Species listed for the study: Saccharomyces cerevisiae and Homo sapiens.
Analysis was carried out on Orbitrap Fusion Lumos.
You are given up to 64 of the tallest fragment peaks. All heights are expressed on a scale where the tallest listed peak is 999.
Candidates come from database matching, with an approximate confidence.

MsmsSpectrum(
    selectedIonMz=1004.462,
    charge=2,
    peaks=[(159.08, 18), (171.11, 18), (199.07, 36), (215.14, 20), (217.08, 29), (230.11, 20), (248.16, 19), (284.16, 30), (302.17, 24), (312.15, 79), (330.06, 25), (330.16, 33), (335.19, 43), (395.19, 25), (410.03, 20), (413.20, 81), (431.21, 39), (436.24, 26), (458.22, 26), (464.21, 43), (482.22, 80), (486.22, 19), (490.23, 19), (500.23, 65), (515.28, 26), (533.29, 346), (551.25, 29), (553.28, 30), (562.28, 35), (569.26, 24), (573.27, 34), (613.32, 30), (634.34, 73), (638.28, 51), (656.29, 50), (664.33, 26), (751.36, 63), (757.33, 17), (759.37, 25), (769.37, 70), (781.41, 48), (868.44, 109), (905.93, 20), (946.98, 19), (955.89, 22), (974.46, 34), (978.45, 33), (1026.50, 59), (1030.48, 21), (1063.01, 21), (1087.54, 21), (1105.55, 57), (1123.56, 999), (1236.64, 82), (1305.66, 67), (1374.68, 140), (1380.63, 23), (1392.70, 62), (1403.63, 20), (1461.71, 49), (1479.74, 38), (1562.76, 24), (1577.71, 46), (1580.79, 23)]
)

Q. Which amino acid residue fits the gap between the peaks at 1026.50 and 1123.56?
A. The observed gap, 97.06, agrees with the residue mass of proline (P), 97.05.

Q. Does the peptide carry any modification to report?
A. Yes, the peptide bears phosphorylation on S7.

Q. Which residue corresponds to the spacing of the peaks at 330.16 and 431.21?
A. The step is 101.05; threonine (T) has residue mass 101.05 and matches it.

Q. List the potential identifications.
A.
- ESLTSSS(ph)LPGTSFTPTSTK, probability 95%

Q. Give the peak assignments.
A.
  248.16 y2 +TK
  335.19 y3 +S
  436.24 y4 +T
  533.29 y5 +P
  634.34 y6 +T
  781.41 y7 +F
  868.44 y8 +S
  1026.50 y10 +GT
  1123.56 y11 +P
  562.28 y11(2+)
  1236.64 y12 +L
  1403.63 y13 +S(ph)
  1577.71 y15 +SS
  217.08 b2 +ES
  330.16 b3 +L
  431.21 b4 +T
  515.28 y5-H2O
  1105.55 y11-H2O
  553.28 y11-H2O(2+)
  1305.66 y13-H3PO4
  1392.70 y14-H3PO4
  1479.74 y15-H3PO4
  1580.79 y16-H3PO4
  199.07 b2-H2O
  312.15 b3-H2O
  413.20 b4-H2O
  500.23 b5-H2O
  302.17 a3
  159.08 GT internal
  215.14 LT internal
  490.23 PGTSF internal